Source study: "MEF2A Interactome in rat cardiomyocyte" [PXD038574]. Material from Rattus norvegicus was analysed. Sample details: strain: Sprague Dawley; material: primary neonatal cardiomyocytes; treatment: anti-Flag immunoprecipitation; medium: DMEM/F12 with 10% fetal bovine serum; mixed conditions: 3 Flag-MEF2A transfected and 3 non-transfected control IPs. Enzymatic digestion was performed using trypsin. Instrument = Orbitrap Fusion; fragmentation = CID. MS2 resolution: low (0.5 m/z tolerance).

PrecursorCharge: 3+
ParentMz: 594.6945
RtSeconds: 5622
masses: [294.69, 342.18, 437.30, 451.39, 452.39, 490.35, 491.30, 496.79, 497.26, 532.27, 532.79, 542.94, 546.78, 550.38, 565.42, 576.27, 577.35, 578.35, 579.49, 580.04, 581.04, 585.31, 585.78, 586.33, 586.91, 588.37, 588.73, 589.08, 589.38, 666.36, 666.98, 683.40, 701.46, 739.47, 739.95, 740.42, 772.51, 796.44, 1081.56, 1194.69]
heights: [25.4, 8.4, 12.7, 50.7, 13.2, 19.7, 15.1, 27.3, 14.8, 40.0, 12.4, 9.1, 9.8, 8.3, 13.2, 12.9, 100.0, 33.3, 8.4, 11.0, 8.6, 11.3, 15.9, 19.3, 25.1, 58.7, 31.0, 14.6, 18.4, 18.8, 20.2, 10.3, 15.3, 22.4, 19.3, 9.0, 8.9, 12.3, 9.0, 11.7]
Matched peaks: 451.39 is y1 +K(itraq8), 588.37 is y2 +H, 294.69 is y2^2+, 701.46 is y3 +I, 772.51 is y4 +A, 437.30 is y5^2+ +T, 550.38 is y7^2+ +LL, 683.40 is b3 +(itraq8)-SQY, 796.44 is b4 +L, 1081.56 is b7 +LTA, 1194.69 is b8 +I, 496.79 is b6-18^2+, 532.27 is b7-18^2+, 666.36 is b9^2+ or b3-17, 452.39 is y1 isotope
Ranked matches: {"(itraq8)-SQYLLTAIHK(itraq8)": "firm"}
Mods: an iTRAQ 8-plex tag on the N-terminus and an iTRAQ 8-plex tag on K10
Elemental formula: C68[13C]14H136N20[15N]2O21
Theoretical neutral mass: 1781.0661 Da
Share of listed intensity explained: 40%
Bond coverage: 7 of 9
Organism: Rattus norvegicus
Measured neutral mass: 1781.062 Da
Order not shown by the fragments: S1-Y3